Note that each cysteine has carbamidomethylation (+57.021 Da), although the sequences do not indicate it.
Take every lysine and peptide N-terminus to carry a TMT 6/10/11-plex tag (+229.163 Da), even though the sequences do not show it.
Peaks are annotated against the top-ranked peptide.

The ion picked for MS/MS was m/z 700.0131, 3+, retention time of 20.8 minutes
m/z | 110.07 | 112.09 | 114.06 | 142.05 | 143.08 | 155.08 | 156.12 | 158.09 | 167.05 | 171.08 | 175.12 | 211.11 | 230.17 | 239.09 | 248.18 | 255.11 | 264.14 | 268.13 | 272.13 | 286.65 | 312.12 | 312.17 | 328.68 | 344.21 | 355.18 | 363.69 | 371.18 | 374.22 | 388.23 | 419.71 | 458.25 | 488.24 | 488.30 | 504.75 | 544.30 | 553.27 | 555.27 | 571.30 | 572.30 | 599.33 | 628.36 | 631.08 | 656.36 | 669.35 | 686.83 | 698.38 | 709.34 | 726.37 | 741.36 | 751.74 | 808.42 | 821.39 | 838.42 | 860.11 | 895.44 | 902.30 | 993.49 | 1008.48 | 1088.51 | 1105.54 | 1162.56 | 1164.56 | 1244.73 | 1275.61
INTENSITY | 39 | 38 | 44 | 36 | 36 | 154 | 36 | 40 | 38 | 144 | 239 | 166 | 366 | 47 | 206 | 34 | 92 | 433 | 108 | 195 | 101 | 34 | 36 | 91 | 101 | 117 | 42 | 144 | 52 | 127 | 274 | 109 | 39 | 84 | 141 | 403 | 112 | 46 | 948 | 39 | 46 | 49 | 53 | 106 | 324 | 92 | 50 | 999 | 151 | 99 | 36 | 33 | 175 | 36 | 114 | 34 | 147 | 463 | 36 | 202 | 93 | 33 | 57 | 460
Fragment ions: y1 +R (175.12) | y5 (571.30) | y7 +P(+15.99)G (741.36) | y7²⁺ (371.18) | y8 +P (838.42) | y8²⁺ (419.71) | y9 +G (895.44) | y10 +P(+15.99) (1008.48) | y10²⁺ (504.75) | y11 +P (1105.54) | y11²⁺ (553.27) | y12 +G (1162.56) | y13 +P(+15.99) (1275.61) | y14²⁺ +P (686.83) | b1 +N (344.21) | b2 +N (458.25) | b3 +N (572.30) | b4 +P (669.35) | b5 +G (726.37) | b8 +PP(+15.99)G (993.49) | y1-NH3 (158.09) | y3-NH3 (312.17) | y8-NH3 (821.39) | y11-NH3 (1088.51) | b3-NH3 (555.27) | b5-NH3 (709.34) | a3 (544.30) | a5 (698.38) | int P(+15.99)G-CO (143.08) | int PG (155.08) | int P(+15.99)G (171.08) | int PP(+15.99) (211.11) | int GPP(+15.99) (268.13) | immonium R-NH3 (112.09) | cleaved tag (230.17)
Top candidate: NNNPGPP(+15.99)GPP(+15.99)GPP(+15.99)GNQGPR
Probability correct: 75%
Other contenders: none of these - 25%

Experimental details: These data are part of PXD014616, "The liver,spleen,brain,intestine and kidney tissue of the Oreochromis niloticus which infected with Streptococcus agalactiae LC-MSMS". The sample analysed here came from Oreochromis niloticus niloticus. The sample: fraction: 10. The enzyme used for digestion was trypsin. Acquisition details: instrument Q Exactive, fragmentation HCD.